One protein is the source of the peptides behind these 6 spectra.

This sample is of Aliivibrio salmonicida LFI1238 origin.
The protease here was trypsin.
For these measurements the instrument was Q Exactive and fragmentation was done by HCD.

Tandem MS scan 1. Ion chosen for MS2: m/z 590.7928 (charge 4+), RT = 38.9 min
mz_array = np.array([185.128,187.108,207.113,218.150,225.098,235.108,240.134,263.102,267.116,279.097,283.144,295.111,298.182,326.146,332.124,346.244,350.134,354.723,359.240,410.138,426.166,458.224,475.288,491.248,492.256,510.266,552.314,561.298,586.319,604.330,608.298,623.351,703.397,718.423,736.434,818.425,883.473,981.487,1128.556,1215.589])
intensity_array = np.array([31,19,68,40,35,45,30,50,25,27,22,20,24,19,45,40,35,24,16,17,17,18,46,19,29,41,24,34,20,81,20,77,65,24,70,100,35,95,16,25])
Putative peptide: ALSHTLLM(+15.99)FDSFYDVEEKAK
Estimated confidence: 99%
Ion assignments:
* 185.128 = b2
* 207.113 = int(SF-CO)
* 218.150 = y2
* 225.098 = int(SH)
* 235.108 = int(SF)
* 263.102 = int(FD)
* 267.116 = int(M(+15.99)F-CO)
* 279.097 = int(YD)
* 295.111 = int(M(+15.99)F)
* 326.146 = int(SHT)
* 332.124 = int(FDS-H2O)
* 346.244 = y3
* 350.134 = int(FDS)
* 410.138 = int(M(+15.99)FD)
* 426.166 = int(FYD)
* 458.224 = int(EEKA)
* 475.288 = y4
* 491.248 = y8++
* 492.256 = b5-H2O
* 510.266 = b5
* 586.319 = y5-H2O
* 604.330 = y5
* 608.298 = y10++
* 623.351 = b6
* 703.397 = y6
* 718.423 = b7-H2O
* 736.434 = b7
* 818.425 = y7
* 883.473 = b8
* 981.487 = y8
* 1128.556 = y9
* 1215.589 = y10

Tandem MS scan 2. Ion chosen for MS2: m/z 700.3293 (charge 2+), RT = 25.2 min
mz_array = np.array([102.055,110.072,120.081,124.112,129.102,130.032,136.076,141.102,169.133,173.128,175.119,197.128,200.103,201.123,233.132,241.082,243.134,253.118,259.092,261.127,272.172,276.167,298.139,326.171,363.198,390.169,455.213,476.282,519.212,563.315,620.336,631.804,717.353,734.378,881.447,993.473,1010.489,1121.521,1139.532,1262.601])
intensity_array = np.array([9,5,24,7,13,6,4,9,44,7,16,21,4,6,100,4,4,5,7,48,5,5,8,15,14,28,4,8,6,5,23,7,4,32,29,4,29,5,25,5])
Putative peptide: M(+15.99)LEEFNGSLSTR
Estimated confidence: 99%
Ion assignments:
* 102.055 = imm(E)
* 120.081 = imm(F)
* 173.128 = int(SL-CO)
* 175.119 = y1
* 197.128 = b2-CH4SO
* 201.123 = int(SL)
* 233.132 = a2
* 241.082 = int(EE-H2O)
* 243.134 = int(LE)
* 259.092 = int(EE)
* 261.127 = b2
* 276.167 = y2
* 326.171 = b3-CH4SO
* 363.198 = y3
* 390.169 = b3
* 455.213 = b4-CH4SO
* 476.282 = y4
* 519.212 = b4
* 563.315 = y5
* 620.336 = y6
* 717.353 = y7-NH3
* 734.378 = y7
* 881.447 = y8
* 1010.489 = y9
* 1121.521 = y10-H2O
* 1139.532 = y10

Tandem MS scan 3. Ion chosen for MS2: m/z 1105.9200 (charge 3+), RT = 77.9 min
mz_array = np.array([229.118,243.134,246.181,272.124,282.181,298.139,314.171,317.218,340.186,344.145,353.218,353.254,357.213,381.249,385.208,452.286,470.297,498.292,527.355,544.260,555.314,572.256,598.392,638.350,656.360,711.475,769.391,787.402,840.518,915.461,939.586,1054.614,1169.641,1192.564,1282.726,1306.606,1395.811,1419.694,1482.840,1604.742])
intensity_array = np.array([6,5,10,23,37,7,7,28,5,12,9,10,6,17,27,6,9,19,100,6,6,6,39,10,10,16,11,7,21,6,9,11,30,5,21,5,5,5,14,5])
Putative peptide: AAELLGTMQGGYNIDSLVSLLDDVELAPIAVK
Estimated confidence: 99%
Ion assignments:
* 229.118 = int(ID)
* 243.134 = int(EL)
* 246.181 = y2
* 272.124 = b3
* 282.181 = int(LAP)
* 314.171 = int(AEL)
* 317.218 = y3
* 344.145 = int(LDD)
* 353.218 = int(APIA)
* 357.213 = a4
* 381.249 = int(PIAV)
* 385.208 = b4
* 470.297 = y9++
* 498.292 = b5
* 527.355 = y5
* 555.314 = b6
* 598.392 = y6
* 638.350 = b7-H2O
* 656.360 = b7
* 711.475 = y7
* 769.391 = b8-H2O
* 787.402 = b8
* 840.518 = y8
* 915.461 = b9
* 939.586 = y9
* 1054.614 = y10
* 1169.641 = y11
* 1192.564 = b12
* 1282.726 = y12
* 1306.606 = b13
* 1395.811 = y13
* 1419.694 = b14
* 1482.840 = y14

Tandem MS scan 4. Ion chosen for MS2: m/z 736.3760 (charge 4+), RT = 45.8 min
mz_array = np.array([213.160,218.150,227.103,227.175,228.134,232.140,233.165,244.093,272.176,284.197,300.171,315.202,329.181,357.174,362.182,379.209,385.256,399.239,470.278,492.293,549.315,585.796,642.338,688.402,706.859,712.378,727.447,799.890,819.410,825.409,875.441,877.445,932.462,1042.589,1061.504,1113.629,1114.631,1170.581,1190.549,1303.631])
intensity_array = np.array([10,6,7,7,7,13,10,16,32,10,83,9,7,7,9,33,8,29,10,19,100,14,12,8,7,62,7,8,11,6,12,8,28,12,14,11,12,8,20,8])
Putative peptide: LWVAPPTKM(+15.99)DKDQLIEEGYYGIFGR
Estimated confidence: 99%
Ion assignments:
* 227.175 = int(LI)
* 232.140 = y2
* 244.093 = int(DQ)
* 272.176 = a2
* 300.171 = b2
* 362.182 = y3-NH3
* 379.209 = y3
* 399.239 = b3
* 470.278 = b4
* 492.293 = y4
* 549.315 = y5
* 712.378 = y6
* 875.441 = y7
* 932.462 = y8
* 1061.504 = y9
* 1190.549 = y10
* 1303.631 = y11

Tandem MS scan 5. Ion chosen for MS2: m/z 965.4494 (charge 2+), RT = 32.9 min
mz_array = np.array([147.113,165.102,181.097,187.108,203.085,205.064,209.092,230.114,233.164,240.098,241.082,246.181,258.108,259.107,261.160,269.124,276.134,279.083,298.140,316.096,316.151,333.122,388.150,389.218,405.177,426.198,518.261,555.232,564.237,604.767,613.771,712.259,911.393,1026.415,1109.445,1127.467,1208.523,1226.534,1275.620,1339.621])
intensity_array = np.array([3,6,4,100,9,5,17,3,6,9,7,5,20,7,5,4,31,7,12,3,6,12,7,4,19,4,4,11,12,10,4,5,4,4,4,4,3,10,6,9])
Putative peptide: M(+15.99)GQYTDKADTVIFQEPA
Estimated confidence: 99%
Ion assignments:
* 187.108 = y2
* 205.064 = b2
* 230.114 = int(QE-CO)
* 233.164 = int(IF-CO)
* 240.098 = int(QE-H2O)
* 258.108 = int(QE)
* 261.160 = int(IF)
* 269.124 = b3-CH4SO
* 276.134 = int(FQ)
* 298.140 = y3-H2O
* 316.096 = b3-NH3
* 316.151 = y3
* 333.122 = b3
* 389.218 = int(IFQ)
* 405.177 = int(FQE)
* 426.198 = y4-H2O
* 518.261 = int(IFQE)
* 555.232 = b10-H2O++
* 564.237 = b10++
* 604.767 = b11-H2O++
* 613.771 = b11++
* 712.259 = b6
* 911.393 = b8
* 1026.415 = b9
* 1127.467 = b10
* 1208.523 = b11-H2O
* 1226.534 = b11
* 1275.620 = b12-CH4SO
* 1339.621 = b12

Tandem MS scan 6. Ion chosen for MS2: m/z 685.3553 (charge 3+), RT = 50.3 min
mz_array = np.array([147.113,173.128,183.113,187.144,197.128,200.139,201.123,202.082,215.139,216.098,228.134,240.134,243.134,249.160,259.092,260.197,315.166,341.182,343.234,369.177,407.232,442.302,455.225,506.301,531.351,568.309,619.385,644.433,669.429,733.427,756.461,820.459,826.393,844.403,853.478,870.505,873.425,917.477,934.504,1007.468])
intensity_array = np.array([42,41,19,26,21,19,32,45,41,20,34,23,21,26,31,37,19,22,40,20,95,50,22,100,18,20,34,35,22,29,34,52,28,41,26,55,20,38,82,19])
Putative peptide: LSQGSIEEYLNSNIVM(+15.99)LK
Estimated confidence: 99%
Ion assignments:
* 147.113 = y1
* 173.128 = a2
* 183.113 = b2-H2O
* 200.139 = int(LN-CO)
* 201.123 = b2
* 202.082 = int(NS)
* 215.139 = int(IE-CO)
* 216.098 = int(SQ)
* 228.134 = int(LN)
* 243.134 = int(IE)
* 259.092 = int(EE)
* 260.197 = y2
* 315.166 = int(LNS)
* 343.234 = y3-CH4SO
* 369.177 = b4-NH3
* 407.232 = y3
* 442.302 = y4-CH4SO
* 455.225 = b5-H2O
* 506.301 = y4
* 568.309 = b6-H2O
* 619.385 = y5
* 669.429 = y6-CH4SO
* 733.427 = y6
* 756.461 = y7-CH4SO
* 820.459 = y7
* 826.393 = b8-H2O
* 844.403 = b8
* 870.505 = y8-CH4SO
* 917.477 = y8-NH3
* 934.504 = y8
* 1007.468 = b9

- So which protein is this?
  Aconitate hydratase B (acnB, B6EL27).

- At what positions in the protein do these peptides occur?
  AAELLGTMQGGYNIDSLVSLLDDVELAPIAVK (86-117), ALSHTLLMFDSFYDVEEKAK (118-137), LSQGSIEEYLNSNIVMLK (608-625), MLEEFNGSLSTR (720-731), LWVAPPTKMDKDQLIEEGYYGIFGR (732-756), MGQYTDKADTVIFQEPA (846-862).

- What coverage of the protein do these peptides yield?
  124 out of 862 residues (14%).